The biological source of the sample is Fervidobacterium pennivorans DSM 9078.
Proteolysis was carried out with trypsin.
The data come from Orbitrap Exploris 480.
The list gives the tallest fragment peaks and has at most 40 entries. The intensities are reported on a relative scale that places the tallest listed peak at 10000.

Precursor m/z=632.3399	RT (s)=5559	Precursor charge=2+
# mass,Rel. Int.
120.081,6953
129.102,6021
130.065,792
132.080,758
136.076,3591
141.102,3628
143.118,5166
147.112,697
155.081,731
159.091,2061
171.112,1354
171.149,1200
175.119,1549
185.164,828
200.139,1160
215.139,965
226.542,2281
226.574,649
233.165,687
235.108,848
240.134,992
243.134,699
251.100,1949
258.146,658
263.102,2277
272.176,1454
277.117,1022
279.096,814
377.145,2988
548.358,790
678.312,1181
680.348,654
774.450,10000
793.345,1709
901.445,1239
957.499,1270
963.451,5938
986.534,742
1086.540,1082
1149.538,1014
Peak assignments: 175.119 [y1 +R], 548.358 [y4 +LFL], 774.450 [y6 +PE], 263.102 [b2 +FD], 377.145 [b3 +N], 235.108 [a2], 120.081 [imm F]
Candidate: FDNIPELFLR
ID confidence: secure, 99%
Calculated monoisotopic mass: 1262.6659 Da
Mass error: -0.5 ppm
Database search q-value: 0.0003
Residues whose order the peaks leave open: F1-D2, P5-E6, L7-L9